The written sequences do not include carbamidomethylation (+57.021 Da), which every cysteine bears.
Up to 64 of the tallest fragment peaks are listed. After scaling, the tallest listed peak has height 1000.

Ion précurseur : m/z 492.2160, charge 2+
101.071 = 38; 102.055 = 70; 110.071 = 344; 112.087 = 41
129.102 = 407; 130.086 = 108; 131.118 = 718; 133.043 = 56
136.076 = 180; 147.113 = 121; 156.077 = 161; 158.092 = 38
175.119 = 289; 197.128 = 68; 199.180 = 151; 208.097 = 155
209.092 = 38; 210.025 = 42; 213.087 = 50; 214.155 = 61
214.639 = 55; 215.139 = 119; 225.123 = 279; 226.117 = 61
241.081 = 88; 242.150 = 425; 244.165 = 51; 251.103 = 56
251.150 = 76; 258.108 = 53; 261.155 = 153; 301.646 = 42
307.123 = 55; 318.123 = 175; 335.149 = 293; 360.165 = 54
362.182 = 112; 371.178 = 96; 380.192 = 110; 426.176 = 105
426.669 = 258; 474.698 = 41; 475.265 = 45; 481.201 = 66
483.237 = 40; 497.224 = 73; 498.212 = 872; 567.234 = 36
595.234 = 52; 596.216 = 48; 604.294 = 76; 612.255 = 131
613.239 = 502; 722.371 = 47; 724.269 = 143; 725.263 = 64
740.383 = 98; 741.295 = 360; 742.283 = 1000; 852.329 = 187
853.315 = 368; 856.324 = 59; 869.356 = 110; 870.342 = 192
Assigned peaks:
y1+	175.12
y2+	335.15
y3+	498.21
y4+	613.24
y4++	307.12
y5+	742.28
y6+	870.34
b2+	242.15
y1-NH3+	158.09
y2-NH3+	318.12
y4-NH3+	596.22
y5-H2O+	724.27
y6-H2O+	852.33
y6-NH3+	853.32
y6-H2O++	426.67
b2-NH3+	225.12
a2+	214.16
internal QE	258.11
immonium Q	101.07
immonium E	102.06
immonium R-NH3	112.09
immonium C(cam)	133.04
immonium Y	136.08
Hits:
1) LQEN[+0.9840]YCR - near certain
PTMs: deamidation on N4; Formula: C40H62N12O15S; Error: -0.4 ppm; Explained intensity: 54%; Backbone bonds with an ion: 6 of 6; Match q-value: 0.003; Neutral mass: 982.417 Da; Order not shown by the fragments: none

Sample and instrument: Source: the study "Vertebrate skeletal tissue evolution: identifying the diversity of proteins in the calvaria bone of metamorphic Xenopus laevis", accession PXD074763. The sample analysed here came from Xenopus laevis. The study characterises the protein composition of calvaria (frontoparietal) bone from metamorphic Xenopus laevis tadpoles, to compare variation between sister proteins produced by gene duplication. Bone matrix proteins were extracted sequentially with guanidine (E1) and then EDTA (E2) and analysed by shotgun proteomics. Digestion of the proteins employed trypsin. For these measurements the instrument was Q Exactive HF-X and fragmentation was done by HCD.